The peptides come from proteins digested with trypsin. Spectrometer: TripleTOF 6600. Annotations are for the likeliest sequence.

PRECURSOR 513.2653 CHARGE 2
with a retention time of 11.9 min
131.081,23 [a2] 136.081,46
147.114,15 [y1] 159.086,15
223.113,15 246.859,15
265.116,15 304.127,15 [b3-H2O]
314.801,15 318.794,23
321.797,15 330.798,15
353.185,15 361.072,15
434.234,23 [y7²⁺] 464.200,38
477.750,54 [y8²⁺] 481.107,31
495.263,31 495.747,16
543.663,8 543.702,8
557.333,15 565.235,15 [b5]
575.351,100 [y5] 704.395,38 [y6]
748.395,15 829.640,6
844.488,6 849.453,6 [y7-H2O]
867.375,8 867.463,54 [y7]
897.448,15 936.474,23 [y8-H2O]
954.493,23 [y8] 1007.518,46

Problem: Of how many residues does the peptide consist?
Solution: Its length is 9 residues.

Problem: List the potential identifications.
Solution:
1) ASYENVSKK	0.99

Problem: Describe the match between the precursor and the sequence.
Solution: Error -2.8 ppm vs. calculated m/z 513.2667.

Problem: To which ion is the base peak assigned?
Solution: The ion y5 gives the peak at m/z 575.351; it corresponds to the last 5 residues (NVSKK), charge 1+.

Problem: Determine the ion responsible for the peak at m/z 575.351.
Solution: m/z 575.351 is labelled y5, which refers to the last 5 residues (NVSKK), charge 1+.

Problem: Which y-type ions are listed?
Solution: y1, y5, y6, y7 and y8.